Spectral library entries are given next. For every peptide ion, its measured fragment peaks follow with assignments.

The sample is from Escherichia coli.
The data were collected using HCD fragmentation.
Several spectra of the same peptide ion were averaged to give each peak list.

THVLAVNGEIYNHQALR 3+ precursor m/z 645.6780
m/z:136.076; rel_int:159; ann:immonium Y
m/z:143.118; rel_int:59
m/z:147.113; rel_int:51
m/z:166.061; rel_int:79
m/z:167.093; rel_int:152
m/z:175.119; rel_int:191; ann:y1+
m/z:185.165; rel_int:86; ann:internal VL-CO
m/z:195.088; rel_int:301
m/z:209.140; rel_int:65; ann:internal HV-CO
m/z:211.120; rel_int:78; ann:a2+
m/z:213.160; rel_int:142; ann:internal VL
m/z:221.104; rel_int:63; ann:b2-H2O+
m/z:222.088; rel_int:144
m/z:237.135; rel_int:58; ann:internal HV
m/z:239.114; rel_int:1000; ann:b2+
m/z:288.203; rel_int:47; ann:y2+
m/z:301.115; rel_int:70; ann:internal NGE
m/z:320.172; rel_int:46; ann:b3-H2O+
m/z:338.183; rel_int:488; ann:b3+
m/z:359.241; rel_int:106; ann:y3+
m/z:451.266; rel_int:62; ann:b4+
m/z:487.300; rel_int:147; ann:y4+
m/z:507.779; rel_int:52; ann:y8++
m/z:522.305; rel_int:102; ann:b5+
m/z:600.810; rel_int:48; ann:y10++
m/z:621.373; rel_int:69; ann:b6+
m/z:624.359; rel_int:169; ann:y5+
m/z:657.832; rel_int:100; ann:y11++
m/z:707.366; rel_int:84; ann:y12++
m/z:738.402; rel_int:225; ann:y6+
m/z:742.885; rel_int:93; ann:y13++
m/z:790.916; rel_int:48; ann:y14-NH3++
m/z:799.427; rel_int:116; ann:y14++
m/z:848.961; rel_int:80; ann:y15++
m/z:901.465; rel_int:391; ann:y7+
m/z:921.481; rel_int:83; ann:b9+
m/z:1014.550; rel_int:179; ann:y8+
m/z:1143.592; rel_int:51; ann:y9+
m/z:1200.614; rel_int:139; ann:y10+
m/z:1314.657; rel_int:180; ann:y11+
Confidence: high, 99%

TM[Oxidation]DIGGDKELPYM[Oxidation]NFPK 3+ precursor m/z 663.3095
m/z:110.071; rel_int:149
m/z:120.081; rel_int:323; ann:immonium F
m/z:129.102; rel_int:679; ann:y1-H2O+
m/z:130.086; rel_int:117; ann:y1-NH3+
m/z:136.076; rel_int:403; ann:immonium Y
m/z:147.113; rel_int:218; ann:y1+
m/z:150.055; rel_int:284
m/z:151.063; rel_int:259
m/z:157.097; rel_int:320
m/z:167.082; rel_int:131
m/z:175.119; rel_int:268
m/z:185.092; rel_int:321; ann:b2-CH4SO+
m/z:201.123; rel_int:228
m/z:214.053; rel_int:552
m/z:226.155; rel_int:126; ann:y2-H2O+
m/z:244.165; rel_int:581; ann:y2+
m/z:249.091; rel_int:484; ann:b2+
m/z:300.120; rel_int:137; ann:b3-CH4SO+
m/z:346.107; rel_int:135; ann:b3-H2O+
m/z:364.117; rel_int:522; ann:b3+
m/z:424.719; rel_int:141; ann:y7-CH4SO++
m/z:449.208; rel_int:180
m/z:456.718; rel_int:433; ann:y7++
m/z:487.215; rel_int:153
m/z:646.338; rel_int:131
m/z:654.325; rel_int:160
m/z:715.328; rel_int:165
m/z:724.367; rel_int:183; ann:y13-CH4SO++
m/z:756.362; rel_int:363; ann:y13++
m/z:812.906; rel_int:173; ann:y14++
m/z:815.377; rel_int:172; ann:y6+
m/z:828.410; rel_int:199
m/z:838.423; rel_int:268; ann:y15-CH4SO++
m/z:848.431; rel_int:519; ann:y7-CH4SO+
m/z:870.419; rel_int:426; ann:y15++
m/z:912.428; rel_int:1000; ann:y7+
m/z:961.512; rel_int:124; ann:y8-CH4SO+
m/z:963.409; rel_int:168; ann:b9+
m/z:1025.510; rel_int:205; ann:y8+
m/z:1154.558; rel_int:130; ann:y9+
Confidence: high, 99%